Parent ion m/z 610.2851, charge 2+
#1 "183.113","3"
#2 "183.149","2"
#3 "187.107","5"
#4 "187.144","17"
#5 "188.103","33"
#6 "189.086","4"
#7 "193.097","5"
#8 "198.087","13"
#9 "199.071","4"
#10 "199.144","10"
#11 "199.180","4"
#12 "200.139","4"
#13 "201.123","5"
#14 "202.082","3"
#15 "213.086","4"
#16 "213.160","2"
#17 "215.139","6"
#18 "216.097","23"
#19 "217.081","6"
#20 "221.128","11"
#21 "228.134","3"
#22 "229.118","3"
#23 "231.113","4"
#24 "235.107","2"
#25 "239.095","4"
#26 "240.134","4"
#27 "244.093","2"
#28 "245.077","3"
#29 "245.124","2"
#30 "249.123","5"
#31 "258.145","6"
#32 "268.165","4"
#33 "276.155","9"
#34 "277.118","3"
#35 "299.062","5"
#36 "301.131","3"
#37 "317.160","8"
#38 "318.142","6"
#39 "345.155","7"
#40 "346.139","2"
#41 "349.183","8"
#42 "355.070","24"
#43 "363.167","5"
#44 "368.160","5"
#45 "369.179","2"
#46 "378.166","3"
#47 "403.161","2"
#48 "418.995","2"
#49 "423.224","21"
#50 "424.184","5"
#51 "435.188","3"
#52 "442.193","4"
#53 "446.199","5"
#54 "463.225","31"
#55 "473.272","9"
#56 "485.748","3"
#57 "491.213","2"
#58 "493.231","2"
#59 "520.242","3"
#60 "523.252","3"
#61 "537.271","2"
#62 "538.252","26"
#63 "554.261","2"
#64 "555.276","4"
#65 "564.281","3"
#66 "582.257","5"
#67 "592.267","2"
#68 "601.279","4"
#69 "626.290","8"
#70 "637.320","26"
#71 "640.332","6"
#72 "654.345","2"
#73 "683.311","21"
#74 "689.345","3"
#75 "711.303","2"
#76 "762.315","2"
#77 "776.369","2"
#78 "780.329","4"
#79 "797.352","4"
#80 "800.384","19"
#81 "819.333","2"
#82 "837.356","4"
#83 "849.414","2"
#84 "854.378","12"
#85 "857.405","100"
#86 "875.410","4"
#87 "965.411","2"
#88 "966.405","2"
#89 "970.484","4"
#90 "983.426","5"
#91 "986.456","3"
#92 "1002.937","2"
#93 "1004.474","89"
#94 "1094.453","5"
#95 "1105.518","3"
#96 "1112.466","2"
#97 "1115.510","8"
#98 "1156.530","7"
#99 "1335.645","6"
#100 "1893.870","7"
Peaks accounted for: 276.155 y2 | 423.224 y3 | 538.252 y4 | 637.320 y5 | 800.384 y6 | 857.405 y7 | 1004.474 y8 | 1105.518 y9 | 216.097 b2 | 363.167 b3 | 797.352 b7 | 258.145 y2-H2O | 520.242 y4-H2O | 986.456 y8-H2O | 198.087 b2-H2O | 199.071 b2-NH3 | 345.155 b3-H2O | 346.139 b3-NH3 | 403.161 b4-NH3 | 188.103 a2 | 601.279 parent-H2O^2 | 221.128 internal TF-CO | 231.113 internal TF-H2O | 249.123 internal TF | 277.118 internal FE | 368.160 internal FGY | 378.166 internal YVD | 435.188 internal GYVD | 491.213 internal VDFE
Proposed peptide: NTFGYVDFEK
Posterior probability: 99%
Alternative assignments: none in contention
PTMs: none
Share of listed intensity explained: 54%
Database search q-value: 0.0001

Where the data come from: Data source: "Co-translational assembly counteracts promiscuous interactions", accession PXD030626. Source species: Saccharomyces cerevisiae. The sample: material: affinity pull-down eluate. The digestion used trypsin. Run on Orbitrap Fusion Lumos. Fragments with a clear isotope pattern were recalculated as singly charged ions.